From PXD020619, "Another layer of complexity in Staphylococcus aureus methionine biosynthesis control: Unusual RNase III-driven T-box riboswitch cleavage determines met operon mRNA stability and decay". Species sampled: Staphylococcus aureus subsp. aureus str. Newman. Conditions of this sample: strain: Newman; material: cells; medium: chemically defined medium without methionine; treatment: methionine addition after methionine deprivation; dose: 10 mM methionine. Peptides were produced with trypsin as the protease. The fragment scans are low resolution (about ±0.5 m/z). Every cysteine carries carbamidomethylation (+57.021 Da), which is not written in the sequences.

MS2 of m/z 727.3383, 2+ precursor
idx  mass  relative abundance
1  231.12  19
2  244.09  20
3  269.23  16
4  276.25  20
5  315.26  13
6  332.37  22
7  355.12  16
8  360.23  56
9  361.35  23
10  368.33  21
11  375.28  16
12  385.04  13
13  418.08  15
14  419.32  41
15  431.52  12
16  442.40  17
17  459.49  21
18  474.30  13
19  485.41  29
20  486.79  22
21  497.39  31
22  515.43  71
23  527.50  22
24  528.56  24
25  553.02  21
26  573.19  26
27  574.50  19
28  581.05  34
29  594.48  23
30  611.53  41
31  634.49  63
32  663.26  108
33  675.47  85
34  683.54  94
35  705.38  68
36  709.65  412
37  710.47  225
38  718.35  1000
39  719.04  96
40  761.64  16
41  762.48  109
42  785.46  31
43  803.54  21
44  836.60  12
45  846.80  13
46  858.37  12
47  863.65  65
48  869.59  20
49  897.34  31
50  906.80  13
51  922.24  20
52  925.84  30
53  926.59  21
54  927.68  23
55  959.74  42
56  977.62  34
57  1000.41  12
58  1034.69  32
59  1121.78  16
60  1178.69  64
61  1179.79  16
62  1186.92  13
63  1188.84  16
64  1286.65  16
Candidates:
#1 QFGSGNTGATNSFR(+10): confident, 99%
Elemental formula: C54[13C]6H90N16[15N]4O22 | Theoretical neutral mass: 1452.6621 Da | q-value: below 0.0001 | Organism: Staphylococcus aureus | Observed mass: 1452.662 Da | Order not shown by the fragments: G3-S4, T10-N11, F13-R14
Fragment matches:
y2 332.37
y3 419.32
y5 634.49
y6 705.38
y7 762.48
y8 863.65
y9 977.62
y10 1034.69
y12 1178.69
y13 2+ 663.26
y4-H2O 515.43
y9-H2O 959.74
b7-NH3 675.47
b9-NH3 803.54
prec-H2O 2+ 718.35
y12 isotope 1179.79